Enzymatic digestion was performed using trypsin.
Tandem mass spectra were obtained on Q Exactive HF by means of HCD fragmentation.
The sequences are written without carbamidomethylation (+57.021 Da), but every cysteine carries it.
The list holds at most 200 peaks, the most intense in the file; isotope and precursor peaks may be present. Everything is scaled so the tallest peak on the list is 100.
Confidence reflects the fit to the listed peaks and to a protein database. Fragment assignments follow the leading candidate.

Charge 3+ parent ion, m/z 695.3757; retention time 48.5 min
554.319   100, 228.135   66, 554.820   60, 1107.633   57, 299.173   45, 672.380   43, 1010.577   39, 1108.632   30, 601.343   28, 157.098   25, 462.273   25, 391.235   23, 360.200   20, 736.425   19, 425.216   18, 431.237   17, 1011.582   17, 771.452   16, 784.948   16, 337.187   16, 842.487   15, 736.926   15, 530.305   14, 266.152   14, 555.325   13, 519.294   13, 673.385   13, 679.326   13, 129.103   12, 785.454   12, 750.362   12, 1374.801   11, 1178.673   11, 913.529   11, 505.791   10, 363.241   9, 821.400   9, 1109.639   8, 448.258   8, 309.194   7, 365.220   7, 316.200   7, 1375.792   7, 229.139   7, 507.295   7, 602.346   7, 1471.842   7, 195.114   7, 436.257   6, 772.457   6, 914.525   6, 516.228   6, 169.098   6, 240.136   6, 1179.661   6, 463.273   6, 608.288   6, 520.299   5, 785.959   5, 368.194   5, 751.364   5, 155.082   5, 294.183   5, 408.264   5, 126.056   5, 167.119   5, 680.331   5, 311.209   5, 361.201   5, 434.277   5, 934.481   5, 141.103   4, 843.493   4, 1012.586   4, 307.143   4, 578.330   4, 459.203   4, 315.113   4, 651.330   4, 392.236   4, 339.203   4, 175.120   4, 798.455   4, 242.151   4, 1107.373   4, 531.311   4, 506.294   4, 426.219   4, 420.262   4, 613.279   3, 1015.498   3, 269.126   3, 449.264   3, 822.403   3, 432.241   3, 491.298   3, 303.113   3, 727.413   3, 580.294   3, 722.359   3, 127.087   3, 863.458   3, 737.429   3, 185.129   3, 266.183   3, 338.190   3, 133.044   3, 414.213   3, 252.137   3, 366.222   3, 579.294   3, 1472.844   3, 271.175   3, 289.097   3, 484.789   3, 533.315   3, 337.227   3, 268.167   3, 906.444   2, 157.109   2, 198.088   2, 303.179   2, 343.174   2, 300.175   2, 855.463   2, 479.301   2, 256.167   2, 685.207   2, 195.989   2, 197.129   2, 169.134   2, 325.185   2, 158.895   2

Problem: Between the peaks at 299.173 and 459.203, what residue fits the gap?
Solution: It works out to 160.030, which fits cysteine (C) with carbamidomethylation (residue mass 160.031).

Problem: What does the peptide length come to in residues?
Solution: The peptide has 23 residues.

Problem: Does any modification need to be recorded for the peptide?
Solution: Yes. Present: carbamylation on the N-terminus.

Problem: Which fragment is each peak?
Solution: y13(2+) 554.319, b2 228.135, y13(2+) 13C 554.820, y13 1107.633, b3 299.173, y8 672.380, y12 1010.577, y13 13C 1108.632, y7 601.343, b1 157.098, internal PPPVA 462.273, internal PPPV 391.235, y4 360.200, y17(2+) 736.425, y5 431.237, y12 13C 1011.582, y9 771.452, y18(2+) 784.948, internal APPA 337.187, y10 842.487, y17(2+) 13C 736.926, y6 530.305, internal APP 266.152, y13(2+) 13C2 555.325, y8 13C 673.385, a1 129.103, y18(2+) 13C 785.454, y16 1374.801, y14 1178.673, y11 913.529, y12(2+) 505.791, y13 13C2 1109.639, internal PPVA 365.220, y16 13C 1375.792, b2 13C 229.139, internal PPAAVA 507.295, y7 13C 602.346, y17 1471.842, internal PP 195.114, internal PPAAV 436.257, y9 13C 772.457, y11 13C 914.525, b5 516.228, internal AP 169.098, internal PAA 240.136, internal PPPVA 13C 463.273, y18(2+) 13C2 785.959, internal GP 155.082, internal PPV 294.183, internal PP-CO 167.119, y4 13C 361.201, internal AP-CO 141.103, y10 13C 843.493, y12 13C2 1012.586, b4 459.203, internal CGP 315.113, internal PPPV 13C 392.236, internal PAAV 339.203, y1 175.120, internal AAV 242.151, y6 13C 531.311, y12(2+) 13C 506.294, b6 613.279, y5 13C 432.241, internal AAC 303.113, internal GP-CO 127.087, y17(2+) 13C2 737.429, internal APPA 13C 338.190, imm. C(cam) 133.044, y5-NH3 414.213, internal GPP 252.137, internal PPVA 13C 366.222, y17 13C 1472.844, a3 271.175, internal ACG 289.097, internal PVA 268.167, b9 906.444, y1-H2O 157.109, y3 303.179, y4-NH3 343.174, b3 13C 300.175, internal PV 197.129, internal PV-CO 169.134

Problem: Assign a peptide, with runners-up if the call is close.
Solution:
1. (+43.01)-LAACGPPPVAPPAAVAAVAGGAR (prob. 90%)